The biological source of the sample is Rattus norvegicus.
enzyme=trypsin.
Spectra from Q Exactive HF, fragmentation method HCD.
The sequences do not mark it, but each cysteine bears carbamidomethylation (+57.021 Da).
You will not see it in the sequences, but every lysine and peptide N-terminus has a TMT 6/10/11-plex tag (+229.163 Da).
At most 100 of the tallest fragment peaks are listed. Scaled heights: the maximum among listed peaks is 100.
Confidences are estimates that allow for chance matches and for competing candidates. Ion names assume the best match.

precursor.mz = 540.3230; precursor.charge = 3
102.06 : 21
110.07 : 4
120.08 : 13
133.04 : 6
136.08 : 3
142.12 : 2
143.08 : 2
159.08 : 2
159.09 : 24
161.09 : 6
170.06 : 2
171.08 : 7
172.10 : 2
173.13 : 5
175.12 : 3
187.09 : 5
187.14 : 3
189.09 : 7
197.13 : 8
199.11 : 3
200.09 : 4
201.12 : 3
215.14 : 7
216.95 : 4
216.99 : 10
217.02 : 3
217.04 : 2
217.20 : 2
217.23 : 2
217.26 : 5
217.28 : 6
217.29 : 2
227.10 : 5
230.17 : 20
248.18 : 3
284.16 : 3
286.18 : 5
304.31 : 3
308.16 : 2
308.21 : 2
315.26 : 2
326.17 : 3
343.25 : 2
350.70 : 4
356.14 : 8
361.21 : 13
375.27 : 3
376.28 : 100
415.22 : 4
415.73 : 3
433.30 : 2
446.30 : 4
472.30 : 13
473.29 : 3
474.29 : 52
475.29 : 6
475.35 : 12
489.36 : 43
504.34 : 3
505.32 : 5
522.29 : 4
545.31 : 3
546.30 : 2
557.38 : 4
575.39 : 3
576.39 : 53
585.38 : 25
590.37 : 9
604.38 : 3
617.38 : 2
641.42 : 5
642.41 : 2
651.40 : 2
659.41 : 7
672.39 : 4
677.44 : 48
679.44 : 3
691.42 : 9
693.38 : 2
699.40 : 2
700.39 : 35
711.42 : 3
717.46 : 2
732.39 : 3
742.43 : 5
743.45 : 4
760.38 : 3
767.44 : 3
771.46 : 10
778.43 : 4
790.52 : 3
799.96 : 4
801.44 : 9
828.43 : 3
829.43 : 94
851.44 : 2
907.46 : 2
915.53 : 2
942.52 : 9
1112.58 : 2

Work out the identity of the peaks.
376.28: y1 +K
489.36: y2 +L
576.39: y3 +S
677.44: y4 +T
790.52: y5 +I
361.21: b1 +M
474.29: b2 +L
700.39: b4 +PE
829.43: b5 +E
942.52: b6 +I
1112.58: b8-H2O
446.30: a2
672.39: a4
801.44: a5
161.09: int TS-CO
171.08: int TS-H2O
173.13: int SL-CO
187.14: int IT-CO
189.09: int TS
197.13: int IT-H2O
199.11: int PE-CO
201.12: int SL
215.14: int IT
227.10: int PE
356.14: int PEE
102.06: E immonium
230.17: cleaved tag

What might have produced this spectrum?
  MLPEEITSLK 0.99

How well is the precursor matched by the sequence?
By calculation the m/z is 540.3212, which means an error of +3.4 ppm.

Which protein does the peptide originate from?
Leucine rich repeat containing 40 (Lrrc40, A0A8I6GL58), residues 142 to 151.

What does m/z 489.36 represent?
At m/z 489.36 the ion is y2, which denotes the last 2 residues (LK), charge 1+.